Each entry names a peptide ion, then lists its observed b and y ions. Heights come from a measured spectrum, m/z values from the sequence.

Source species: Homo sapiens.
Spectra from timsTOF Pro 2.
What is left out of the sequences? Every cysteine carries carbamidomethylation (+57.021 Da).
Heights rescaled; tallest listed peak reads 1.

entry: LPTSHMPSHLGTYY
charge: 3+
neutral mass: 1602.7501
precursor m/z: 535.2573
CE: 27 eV
mz rel_int Ion
312.192 0.42 b3
494.737 0.52 b9^2+
536.283 0.60 b5
551.279 0.21 b10^2+
579.790 0.25 b11^2+
603.274 0.18 y10^2+
630.314 1.00 b12^2+
646.790 0.39 y11^2+
745.840 0.09 y13^2+
937.441 0.10 y8
1068.482 0.24 y9
END

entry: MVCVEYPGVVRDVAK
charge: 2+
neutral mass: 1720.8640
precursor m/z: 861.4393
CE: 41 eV
mz rel_int Ion
391.147 0.14 b3
619.258 0.67 b5
687.415 0.14 y6
782.321 0.34 b6
843.505 0.15 y8
940.557 1.00 y9
1103.621 0.32 y10
1232.663 0.45 y11
1331.732 0.34 y12
1491.762 0.58 y13
END

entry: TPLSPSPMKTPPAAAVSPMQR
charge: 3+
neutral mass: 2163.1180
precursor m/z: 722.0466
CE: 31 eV
mz rel_int Ion
399.224 0.84 b4
470.252 0.70 b9^2+
496.277 0.40 b5
520.776 0.33 b10^2+
531.271 0.16 y4
562.798 0.78 y11^2+
569.302 0.38 b11^2+
617.829 0.38 b12^2+
618.303 0.94 y5
653.347 0.12 b13^2+
717.371 0.41 y6
724.384 0.63 b15^2+
773.919 0.15 b16^2+
788.408 0.46 y7
791.416 0.12 y15^2+
811.402 0.40 b8
834.932 0.14 y16^2+
859.445 1.00 y8
883.458 0.65 y17^2+
926.974 0.58 y18^2+
939.497 0.15 b9
1027.535 0.59 y10
1040.544 0.63 b10
1124.588 0.47 y11
1137.597 0.12 b11
1225.636 0.28 y12
1353.731 0.48 y13
END

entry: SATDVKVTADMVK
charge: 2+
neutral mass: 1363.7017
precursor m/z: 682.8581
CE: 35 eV
mz rel_int Ion
260.124 0.50 b3
375.151 0.58 b4
377.222 0.65 y3
474.219 0.45 b5
492.249 0.55 y4
563.286 0.40 y5
664.333 0.53 y6
701.383 1.00 b7
763.402 0.18 y7
802.430 0.40 b8
891.497 0.68 y8
988.495 0.58 b10
990.565 0.17 y9
1105.592 0.20 y10
1206.640 0.42 y11
1218.604 0.60 b12
END

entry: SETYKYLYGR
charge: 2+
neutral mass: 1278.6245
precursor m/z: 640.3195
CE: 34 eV
mz rel_int Ion
217.082 0.98 b2
318.130 0.31 b3
395.204 0.44 y3
481.193 0.21 b4
508.288 0.56 y4
671.351 1.00 y5
799.446 0.53 y6
962.509 0.24 y7
1063.557 0.13 y8
END

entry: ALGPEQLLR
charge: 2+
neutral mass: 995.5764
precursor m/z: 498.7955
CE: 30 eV
mz rel_int Ion
288.203 0.09 y2
401.287 0.20 y3
468.245 0.17 b5
529.346 0.35 y4
658.388 0.42 y5
709.388 0.03 b7
755.441 0.15 y6
812.462 1.00 y7
925.547 0.03 y8
END

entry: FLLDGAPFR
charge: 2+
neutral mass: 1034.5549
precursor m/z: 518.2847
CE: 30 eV
mz rel_int Ion
261.160 1.00 b2
322.187 0.46 y2
547.299 0.17 y5
662.326 0.77 y6
775.410 0.92 y7
888.494 0.88 y8
END

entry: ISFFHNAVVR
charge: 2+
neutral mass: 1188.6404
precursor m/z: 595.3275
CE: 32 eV
mz rel_int Ion
274.187 0.39 y2
348.192 0.45 b3
444.293 0.71 y4
558.336 0.20 y5
695.395 0.59 y6
842.463 0.41 y7
916.468 1.00 b8
989.532 0.20 y8
1076.564 0.49 y9
END

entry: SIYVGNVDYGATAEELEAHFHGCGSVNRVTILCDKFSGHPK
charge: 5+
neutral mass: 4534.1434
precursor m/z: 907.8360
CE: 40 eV
mz rel_int Ion
201.123 0.70 b2
364.187 0.80 b3
463.255 0.93 b4
520.277 0.50 b5
672.346 0.89 y6
733.388 0.41 b7
800.441 0.18 y7
886.467 0.84 y15^2+
936.001 0.59 y16^2+
1075.499 1.00 y9
1116.554 0.18 y20^2+
1185.084 0.23 y21^2+
1258.618 0.45 y22^2+
1301.667 0.82 y11
1517.691 0.20 b28^2+
1548.250 0.82 y27^2+
1612.772 0.77 y28^2+
END

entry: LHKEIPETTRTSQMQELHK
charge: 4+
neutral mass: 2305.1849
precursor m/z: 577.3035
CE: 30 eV
mz rel_int Ion
359.716 0.69 b6^2+
508.288 1.00 b4
526.298 0.29 y4
621.372 0.18 b5
654.357 0.19 y5
730.370 0.34 y12^2+
761.405 0.38 b13^2+
843.417 0.28 y14^2+
END

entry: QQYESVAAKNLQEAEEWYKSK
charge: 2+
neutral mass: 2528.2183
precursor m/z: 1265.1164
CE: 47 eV
mz rel_int Ion
525.303 0.53 y4
711.382 0.96 y5
806.368 0.29 b7
840.425 1.00 y6
877.405 0.53 b8
END

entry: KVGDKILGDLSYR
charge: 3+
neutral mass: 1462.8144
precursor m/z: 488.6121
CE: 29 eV
mz rel_int Ion
400.219 0.85 b4
425.214 0.51 y3
528.314 0.11 b5
538.298 0.39 y4
641.398 0.43 b6
653.325 0.12 y5
668.367 0.32 y12^2+
710.347 1.00 y6
754.482 0.25 b7
823.431 0.36 y7
936.515 0.70 y8
END